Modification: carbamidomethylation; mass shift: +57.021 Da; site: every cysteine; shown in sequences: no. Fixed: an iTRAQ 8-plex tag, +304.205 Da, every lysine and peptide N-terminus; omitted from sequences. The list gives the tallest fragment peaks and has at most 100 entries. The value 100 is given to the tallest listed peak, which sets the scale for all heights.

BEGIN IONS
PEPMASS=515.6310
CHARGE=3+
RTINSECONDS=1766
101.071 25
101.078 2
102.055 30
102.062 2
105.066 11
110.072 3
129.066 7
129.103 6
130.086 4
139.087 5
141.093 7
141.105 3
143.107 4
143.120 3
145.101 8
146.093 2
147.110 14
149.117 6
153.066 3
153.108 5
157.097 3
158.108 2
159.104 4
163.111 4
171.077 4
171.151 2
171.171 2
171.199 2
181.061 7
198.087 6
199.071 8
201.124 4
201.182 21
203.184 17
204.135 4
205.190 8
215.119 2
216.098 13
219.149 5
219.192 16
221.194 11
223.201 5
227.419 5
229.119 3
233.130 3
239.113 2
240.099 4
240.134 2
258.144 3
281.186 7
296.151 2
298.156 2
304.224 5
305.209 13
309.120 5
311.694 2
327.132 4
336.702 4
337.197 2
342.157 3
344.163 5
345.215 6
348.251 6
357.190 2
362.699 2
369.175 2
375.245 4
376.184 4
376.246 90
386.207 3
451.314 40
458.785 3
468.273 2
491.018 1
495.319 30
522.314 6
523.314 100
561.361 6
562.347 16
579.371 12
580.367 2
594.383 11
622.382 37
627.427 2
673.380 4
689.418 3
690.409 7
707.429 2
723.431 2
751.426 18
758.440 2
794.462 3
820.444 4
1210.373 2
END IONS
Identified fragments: 101.07 [imm Q], 102.06 [imm E], 198.09 [internal SQ-H2O], 216.10 [internal SQ], 305.21 [whole tag], 348.25 [a1], 376.18 [internal FVE], 376.25 [b1], 451.31 [y1], 495.32 [a2], 523.31 [b2], 561.36 [y2-H2O], 562.35 [y2-NH3], 579.37 [y2], 594.38 [a3], 622.38 [b3], 689.42 [y3-H2O], 690.41 [y3-NH3], 707.43 [y3], 723.43 [a4], 751.43 [b4], 794.46 [y4], 820.44 [b5-H2O]
Possible identities:
1. AFVESQQK: 99%
Modified residues: only the fixed ones
Chemical formula: C55[13C]14H113N17[15N]2O20
Precursor mass error: -7.0 ppm
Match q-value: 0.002
Residues whose order the peaks leave open: none

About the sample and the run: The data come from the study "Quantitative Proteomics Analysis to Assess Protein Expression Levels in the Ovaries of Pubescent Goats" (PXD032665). Sampled organism(s): Capra hircus. Conditions of this sample: strain: Anhui white goat; material: ovary; itraq mix: prepubertal and pubertal ovaries. Peptides were produced with trypsin as the protease. MS used: Q Exactive HF.